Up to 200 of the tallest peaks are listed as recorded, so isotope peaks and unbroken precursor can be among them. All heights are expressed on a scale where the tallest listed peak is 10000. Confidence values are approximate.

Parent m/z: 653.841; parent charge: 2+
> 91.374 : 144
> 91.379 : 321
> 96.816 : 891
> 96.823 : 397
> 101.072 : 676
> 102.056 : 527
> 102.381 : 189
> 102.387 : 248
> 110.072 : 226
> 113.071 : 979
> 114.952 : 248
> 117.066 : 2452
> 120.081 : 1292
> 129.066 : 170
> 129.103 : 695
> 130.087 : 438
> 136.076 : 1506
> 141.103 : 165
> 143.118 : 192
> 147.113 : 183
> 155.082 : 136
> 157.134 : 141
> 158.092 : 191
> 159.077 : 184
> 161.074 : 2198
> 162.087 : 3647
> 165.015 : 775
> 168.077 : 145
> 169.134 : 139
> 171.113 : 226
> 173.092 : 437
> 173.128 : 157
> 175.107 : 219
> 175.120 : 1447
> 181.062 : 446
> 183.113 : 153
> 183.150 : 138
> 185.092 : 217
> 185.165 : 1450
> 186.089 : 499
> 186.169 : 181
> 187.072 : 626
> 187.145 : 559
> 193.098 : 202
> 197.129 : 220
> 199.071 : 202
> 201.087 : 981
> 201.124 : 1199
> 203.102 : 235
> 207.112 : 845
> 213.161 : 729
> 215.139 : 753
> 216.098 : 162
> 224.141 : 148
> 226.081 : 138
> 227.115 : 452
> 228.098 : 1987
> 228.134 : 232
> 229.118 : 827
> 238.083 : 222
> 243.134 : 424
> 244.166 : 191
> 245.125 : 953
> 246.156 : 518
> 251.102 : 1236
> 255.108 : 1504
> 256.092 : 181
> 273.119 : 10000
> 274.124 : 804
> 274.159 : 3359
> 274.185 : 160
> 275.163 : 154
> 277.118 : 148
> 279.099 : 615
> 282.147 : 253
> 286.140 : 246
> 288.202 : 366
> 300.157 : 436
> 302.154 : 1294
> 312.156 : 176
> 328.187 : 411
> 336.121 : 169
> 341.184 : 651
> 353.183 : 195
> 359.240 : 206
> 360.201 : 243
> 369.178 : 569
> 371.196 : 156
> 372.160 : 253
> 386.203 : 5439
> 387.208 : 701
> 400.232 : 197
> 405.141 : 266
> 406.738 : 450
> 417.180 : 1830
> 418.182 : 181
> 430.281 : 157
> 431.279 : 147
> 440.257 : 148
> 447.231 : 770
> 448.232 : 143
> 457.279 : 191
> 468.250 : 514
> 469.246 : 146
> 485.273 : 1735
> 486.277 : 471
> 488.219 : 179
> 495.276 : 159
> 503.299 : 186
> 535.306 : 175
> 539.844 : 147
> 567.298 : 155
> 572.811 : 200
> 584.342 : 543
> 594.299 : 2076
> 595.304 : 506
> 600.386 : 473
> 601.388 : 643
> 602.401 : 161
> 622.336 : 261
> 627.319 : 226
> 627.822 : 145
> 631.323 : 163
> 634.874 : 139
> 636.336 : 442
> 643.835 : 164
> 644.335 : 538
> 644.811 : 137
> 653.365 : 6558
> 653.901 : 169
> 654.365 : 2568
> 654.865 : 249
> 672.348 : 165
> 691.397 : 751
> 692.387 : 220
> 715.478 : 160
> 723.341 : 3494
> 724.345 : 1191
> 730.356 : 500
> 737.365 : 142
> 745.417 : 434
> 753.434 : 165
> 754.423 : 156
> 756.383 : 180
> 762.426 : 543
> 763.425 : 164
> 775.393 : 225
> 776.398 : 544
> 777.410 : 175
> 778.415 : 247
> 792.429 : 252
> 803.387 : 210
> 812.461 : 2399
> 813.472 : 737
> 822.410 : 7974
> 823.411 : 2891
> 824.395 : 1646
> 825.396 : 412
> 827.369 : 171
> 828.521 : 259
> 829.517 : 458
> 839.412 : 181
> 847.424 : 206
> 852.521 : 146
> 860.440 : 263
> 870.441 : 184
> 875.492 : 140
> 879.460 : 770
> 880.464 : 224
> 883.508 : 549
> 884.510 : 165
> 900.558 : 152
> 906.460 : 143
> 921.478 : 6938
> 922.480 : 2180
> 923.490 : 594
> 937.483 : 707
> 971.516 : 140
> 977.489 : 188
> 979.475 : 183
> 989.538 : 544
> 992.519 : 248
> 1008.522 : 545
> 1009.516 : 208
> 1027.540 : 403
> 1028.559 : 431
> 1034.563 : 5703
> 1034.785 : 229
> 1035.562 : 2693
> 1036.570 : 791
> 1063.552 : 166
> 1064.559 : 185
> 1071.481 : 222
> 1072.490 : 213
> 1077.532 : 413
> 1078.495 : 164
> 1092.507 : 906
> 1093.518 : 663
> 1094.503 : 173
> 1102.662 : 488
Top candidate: (+57.02)-SQLVVEFSNAR
Match probability: 70%
Not ruled out: none
Explained peaks:
101.07 immonium Q
102.06 immonium E
117.07 a1
120.08 immonium F
158.09 y1-NH3
175.12 y1
185.17 int(LV-CO)
186.09 int(NA)
186.17 int(LV-CO) isotope
201.12 int(VE-CO)
213.16 int(LV)
229.12 int(VE)
245.13 a2
246.16 y2
255.11 b2-H2O
256.09 b2-NH3
273.12 b2
274.12 b2 isotope
277.12 int(EF)
328.19 int(VVE)
360.20 y3
369.18 b3-NH3
386.20 b3
387.21 b3 isotope
447.23 y4
448.23 y4 isotope
457.28 a4
468.25 b4-NH3
485.27 b4
486.28 b4 isotope
572.81 y10-H2O++
584.34 b5
594.30 y5
595.30 y5 isotope
723.34 y6
724.35 y6 isotope
822.41 y7
823.41 y7 isotope
921.48 y8
922.48 y8 isotope
923.49 y8 2nd isotope
1034.56 y9
1035.56 y9 isotope
1036.57 y9 2nd isotope

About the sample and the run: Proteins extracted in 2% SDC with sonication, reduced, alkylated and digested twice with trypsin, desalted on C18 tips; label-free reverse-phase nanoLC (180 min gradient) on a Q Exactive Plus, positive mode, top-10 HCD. Sample details: organism: Synechococcus; treatment: cyanophage infection. The peptides come from proteins digested with trypsin. The fragmentation method was HCD.